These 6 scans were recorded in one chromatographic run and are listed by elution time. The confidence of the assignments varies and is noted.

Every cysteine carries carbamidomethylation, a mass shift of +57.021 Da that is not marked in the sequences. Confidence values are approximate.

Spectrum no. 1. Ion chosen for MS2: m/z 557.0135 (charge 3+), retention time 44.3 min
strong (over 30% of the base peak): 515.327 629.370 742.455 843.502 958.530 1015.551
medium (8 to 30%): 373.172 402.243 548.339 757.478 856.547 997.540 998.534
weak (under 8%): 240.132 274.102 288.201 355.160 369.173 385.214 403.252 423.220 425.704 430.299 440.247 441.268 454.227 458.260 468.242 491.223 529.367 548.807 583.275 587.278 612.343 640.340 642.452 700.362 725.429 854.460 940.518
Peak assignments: no assignments
Proposed peptide: unidentified
A peptide near this m/z would explain some peaks: VGDTLNLNLR, 2+, precursor 557.81. Ions: 288.201 (y2) | 373.172 (b4) | 402.243 (y3) | 515.327 (y4) | 629.370 (y5) | 742.455 (y6) | 843.502 (y7) | 958.530 (y8) | 1015.551 (y9)

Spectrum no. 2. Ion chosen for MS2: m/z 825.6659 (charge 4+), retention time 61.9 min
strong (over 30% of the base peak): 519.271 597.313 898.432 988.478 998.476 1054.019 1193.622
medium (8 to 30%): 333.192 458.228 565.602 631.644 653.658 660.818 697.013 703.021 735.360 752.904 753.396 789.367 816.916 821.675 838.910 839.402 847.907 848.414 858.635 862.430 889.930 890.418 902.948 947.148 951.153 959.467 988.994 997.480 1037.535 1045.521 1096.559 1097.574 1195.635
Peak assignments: no assignments
Proposed peptide: not identified

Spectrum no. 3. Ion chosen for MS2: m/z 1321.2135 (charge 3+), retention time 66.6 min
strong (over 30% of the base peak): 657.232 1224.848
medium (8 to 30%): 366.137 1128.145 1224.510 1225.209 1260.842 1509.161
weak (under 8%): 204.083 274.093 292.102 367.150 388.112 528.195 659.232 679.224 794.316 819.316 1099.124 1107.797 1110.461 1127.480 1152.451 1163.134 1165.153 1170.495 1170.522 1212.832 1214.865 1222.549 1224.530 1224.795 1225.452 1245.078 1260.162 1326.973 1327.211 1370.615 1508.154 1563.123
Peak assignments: no assignments
Proposed peptide: unidentified

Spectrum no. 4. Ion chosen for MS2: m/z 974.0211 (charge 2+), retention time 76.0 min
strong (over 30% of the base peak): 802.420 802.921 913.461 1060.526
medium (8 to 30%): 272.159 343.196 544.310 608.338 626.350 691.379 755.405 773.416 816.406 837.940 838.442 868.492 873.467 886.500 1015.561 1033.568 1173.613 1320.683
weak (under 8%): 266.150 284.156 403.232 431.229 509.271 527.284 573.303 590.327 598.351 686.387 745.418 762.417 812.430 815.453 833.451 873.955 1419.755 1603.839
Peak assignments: no assignments
Proposed peptide: none found

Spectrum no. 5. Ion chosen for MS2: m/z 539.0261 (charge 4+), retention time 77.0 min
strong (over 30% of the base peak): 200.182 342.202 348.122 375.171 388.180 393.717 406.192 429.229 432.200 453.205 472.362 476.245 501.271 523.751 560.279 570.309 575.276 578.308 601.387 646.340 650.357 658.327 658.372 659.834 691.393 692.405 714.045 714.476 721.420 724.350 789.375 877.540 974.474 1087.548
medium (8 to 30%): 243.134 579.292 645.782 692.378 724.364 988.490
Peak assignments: no assignments
Proposed peptide: none found

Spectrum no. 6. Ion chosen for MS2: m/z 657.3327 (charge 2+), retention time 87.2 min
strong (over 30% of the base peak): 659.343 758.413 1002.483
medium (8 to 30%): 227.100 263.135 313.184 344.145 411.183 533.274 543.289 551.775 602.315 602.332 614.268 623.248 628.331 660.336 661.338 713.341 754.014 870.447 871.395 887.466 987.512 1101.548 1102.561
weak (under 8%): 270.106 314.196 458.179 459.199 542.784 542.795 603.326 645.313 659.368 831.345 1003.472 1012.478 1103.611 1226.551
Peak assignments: no assignments
Proposed peptide: no peptide assigned
A peptide near this m/z would explain some peaks: VNVDEVGGEALGR, 2+, precursor 657.83. Ions: 313.184 (b3) | 659.343 (y7) | 713.341 (b7) | 758.413 (y8) | 1002.483 (y10) | 1101.548 (y11)

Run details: The sample comes from Homo sapiens. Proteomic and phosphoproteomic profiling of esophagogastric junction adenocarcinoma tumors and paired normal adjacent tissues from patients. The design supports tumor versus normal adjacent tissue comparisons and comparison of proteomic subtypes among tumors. Recorded for this sample: material: esophagogastric junction tissue. Proteins were cut into peptides with trypsin. Data acquired on autoflex.